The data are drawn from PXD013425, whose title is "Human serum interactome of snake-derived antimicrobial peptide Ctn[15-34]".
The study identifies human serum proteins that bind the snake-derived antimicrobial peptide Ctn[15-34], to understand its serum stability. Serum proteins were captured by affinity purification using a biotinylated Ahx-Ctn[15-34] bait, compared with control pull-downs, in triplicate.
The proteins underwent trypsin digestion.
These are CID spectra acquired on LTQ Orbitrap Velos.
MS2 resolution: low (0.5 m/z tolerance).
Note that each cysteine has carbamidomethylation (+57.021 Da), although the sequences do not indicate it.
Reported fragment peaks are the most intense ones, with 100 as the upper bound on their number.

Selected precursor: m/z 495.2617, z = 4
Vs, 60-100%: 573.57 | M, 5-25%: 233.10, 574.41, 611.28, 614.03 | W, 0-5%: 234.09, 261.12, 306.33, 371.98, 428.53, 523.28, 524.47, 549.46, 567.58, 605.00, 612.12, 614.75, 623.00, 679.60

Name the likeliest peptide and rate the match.
FLFDTKEEILMHLWR, probability 99%

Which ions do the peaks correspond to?
233.10 a2
261.12 b2
524.47 y12³⁺
573.57 y13³⁺
611.28 y4
612.12 y4 isotope
614.03 y9²⁺